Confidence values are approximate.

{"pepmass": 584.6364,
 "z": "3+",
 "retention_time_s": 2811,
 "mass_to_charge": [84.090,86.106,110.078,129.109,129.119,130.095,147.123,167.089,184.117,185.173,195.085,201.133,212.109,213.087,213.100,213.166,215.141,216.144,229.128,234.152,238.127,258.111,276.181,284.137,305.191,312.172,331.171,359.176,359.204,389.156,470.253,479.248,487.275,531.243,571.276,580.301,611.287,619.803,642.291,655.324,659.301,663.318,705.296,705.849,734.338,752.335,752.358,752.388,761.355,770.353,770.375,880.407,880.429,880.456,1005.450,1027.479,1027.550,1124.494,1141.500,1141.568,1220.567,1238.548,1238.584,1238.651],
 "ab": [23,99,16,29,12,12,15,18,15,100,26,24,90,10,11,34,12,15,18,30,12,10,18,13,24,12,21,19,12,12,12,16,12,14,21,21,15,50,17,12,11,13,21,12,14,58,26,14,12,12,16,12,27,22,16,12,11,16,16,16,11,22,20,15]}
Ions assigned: 479.248 is y5 | 571.276 is y11^2+ | 580.301 is y6 | 611.287 is y12-NH3^2+ | 619.803 is y12^2+ | 655.324 is y13^2+ | 705.849 is y14^2+ | 734.338 is y8-H2O | 752.335 is y8 | 761.355 is y15-H2O^2+ | 770.375 is y15^2+ | 880.429 is y9 | 1141.568 is y11 | 1220.567 is y12-H2O | 1238.584 is y12
Peptide call: IVETAPNFKGDTSSASK
Probability: 99%
Chemical formula: C75H122N20O28 | Theoretical neutral mass: 1750.8737 Da | Matched intensity: 23% | Bonds covered: 9 of 16 | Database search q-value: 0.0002 | Taxon: Helicobacter pylori | Residues the ladder does not order: I1-V2, N7-F8, G10-D11, S13-K17

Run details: Conditions of this sample: organism: Helicobacter pylori. Protein cleavage by trypsin.